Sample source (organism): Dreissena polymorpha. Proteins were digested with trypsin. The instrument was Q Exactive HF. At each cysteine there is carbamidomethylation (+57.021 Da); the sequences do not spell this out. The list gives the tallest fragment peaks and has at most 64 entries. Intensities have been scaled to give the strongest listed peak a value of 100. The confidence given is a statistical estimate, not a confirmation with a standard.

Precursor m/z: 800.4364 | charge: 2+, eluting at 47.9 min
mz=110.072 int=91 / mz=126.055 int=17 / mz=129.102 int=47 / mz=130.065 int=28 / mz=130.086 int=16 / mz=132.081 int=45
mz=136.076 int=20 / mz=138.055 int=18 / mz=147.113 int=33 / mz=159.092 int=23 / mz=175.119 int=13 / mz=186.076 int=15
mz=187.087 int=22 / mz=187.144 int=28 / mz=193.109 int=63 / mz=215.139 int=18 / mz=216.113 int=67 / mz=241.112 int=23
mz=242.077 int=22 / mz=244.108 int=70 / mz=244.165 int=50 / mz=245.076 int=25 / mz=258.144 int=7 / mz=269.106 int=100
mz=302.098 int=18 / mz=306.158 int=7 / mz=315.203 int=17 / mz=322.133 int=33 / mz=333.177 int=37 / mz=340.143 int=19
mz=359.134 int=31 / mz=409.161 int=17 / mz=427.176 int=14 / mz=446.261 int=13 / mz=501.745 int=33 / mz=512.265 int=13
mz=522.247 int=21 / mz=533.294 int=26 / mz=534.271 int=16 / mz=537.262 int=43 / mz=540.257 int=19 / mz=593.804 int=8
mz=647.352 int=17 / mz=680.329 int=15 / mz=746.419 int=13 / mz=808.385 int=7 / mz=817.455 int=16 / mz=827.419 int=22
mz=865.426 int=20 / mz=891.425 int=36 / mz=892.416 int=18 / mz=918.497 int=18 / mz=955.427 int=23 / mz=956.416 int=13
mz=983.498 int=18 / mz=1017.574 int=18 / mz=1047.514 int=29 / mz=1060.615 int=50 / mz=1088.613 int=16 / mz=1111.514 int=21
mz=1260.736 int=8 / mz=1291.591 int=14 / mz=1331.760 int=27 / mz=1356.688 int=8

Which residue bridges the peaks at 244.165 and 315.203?
The spacing comes out at 71.038. That corresponds to alanine (A), residue mass 71.037.

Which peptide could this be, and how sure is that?
HMASLPEVHAIVAPK
Probability correct: 99%

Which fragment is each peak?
[(110.072, "imm. H"), (129.102, "y1-H2O"), (130.086, "y1-NH3"), (147.113, "y1"), (241.112, "a2"), (244.165, "y2"), (269.106, "b2"), (315.203, "y3"), (322.133, "b3-H2O"), (340.143, "b3"), (409.161, "b4-H2O"), (427.176, "b4"), (501.745, "b9 2+"), (512.265, "a5"), (522.247, "b5-H2O"), (534.271, "int. PEVHA"), (537.262, "b10 2+"), (540.257, "b5"), (593.804, "b11 2+"), (647.352, "int. PEVHAI"), (865.426, "b8"), (1060.615, "y10"), (1260.736, "y12"), (1331.760, "y13")]
Probable co-eluting peptide: GWDEGVM[+15.9949]QM[+15.9949]SLGEK (2+, m/z 799.85): b2 244.108, y3 333.177, b3 359.134, y4 446.261, y5 533.294, y6 680.329, y7 808.385, y8 955.427, y10 1111.514